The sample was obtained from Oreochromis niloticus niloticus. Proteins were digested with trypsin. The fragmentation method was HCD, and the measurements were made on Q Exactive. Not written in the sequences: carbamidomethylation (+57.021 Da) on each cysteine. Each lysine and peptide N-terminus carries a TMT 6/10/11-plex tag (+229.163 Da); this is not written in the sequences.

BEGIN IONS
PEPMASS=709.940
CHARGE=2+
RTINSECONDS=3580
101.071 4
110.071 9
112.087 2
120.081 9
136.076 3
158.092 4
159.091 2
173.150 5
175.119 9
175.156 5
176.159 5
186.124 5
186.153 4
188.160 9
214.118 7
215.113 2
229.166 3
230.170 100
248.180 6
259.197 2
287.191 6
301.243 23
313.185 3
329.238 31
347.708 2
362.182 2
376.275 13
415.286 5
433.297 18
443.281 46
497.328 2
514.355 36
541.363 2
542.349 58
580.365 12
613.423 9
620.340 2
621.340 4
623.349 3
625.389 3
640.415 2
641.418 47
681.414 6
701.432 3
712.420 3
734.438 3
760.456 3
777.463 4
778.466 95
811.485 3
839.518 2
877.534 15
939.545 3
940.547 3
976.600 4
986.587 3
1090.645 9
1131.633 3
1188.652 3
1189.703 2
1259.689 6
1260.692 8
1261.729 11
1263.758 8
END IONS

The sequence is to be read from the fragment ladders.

The neutral mass of the precursor (m/z 709.940, 2+) is 1417.865 Da.

Beginning at water plus a proton (19.018), read the y ions from the C-terminus:
y1 376.275: +357.257 = K(+229.16)
y2 433.297: +57.022 = G
y3 580.365: +147.068 = F
y4 681.414: +101.049 = T
y5 778.466: +97.052 = P
y6 877.534: +99.068 = V
y7 976.600: +99.066 = V
y8 1090.645: +114.045 = N
End of the y ladder to MH+: 328.23 = V with the terminal +229.16

b fragments, read from the N-terminus, starting with one proton (1.007):
b1 329.238: +328.231 = V with the terminal +229.16
b2 443.281: +114.043 = N
b3 542.349: +99.068 = V
b4 641.418: +99.069 = V
b6 839.518: +198.100 = a gap that fits P + T (order open)
b7 986.587: +147.069 = F
Subtract the last b ion from the whole peptide (MH+, less water): 414.28 = a gap that fits G + K(+229.16) (order open)

The matching peptide is VNVVPTFGK; 1417.870 Da is its calculated mass.

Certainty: 99%
Fragment matches:
- y(1) +K, 376.275
- y(2) +G, 433.297
- y(3) +F, 580.365
- y(4) +T, 681.414
- y(5) +P, 778.466
- y(6) +V, 877.534
- y(7) +V, 976.600
- y(8) +N, 1090.645
- b(1) +V, 329.238
- b(2) +N, 443.281
- b(3) +V, 542.349
- b(4) +V, 641.418
- b(6) +PT, 839.518
- b(7) +F, 986.587
- y(5)-18, 760.456
- a(1), 301.243
- a(2), 415.286
- a(3), 514.355
- a(4), 613.423
- precursor-17^2, 701.432
- int(NV-28), 186.124
- int(NV), 214.118
- int(NVV), 313.185
- Imm-F, 120.081
- intact tag, 230.170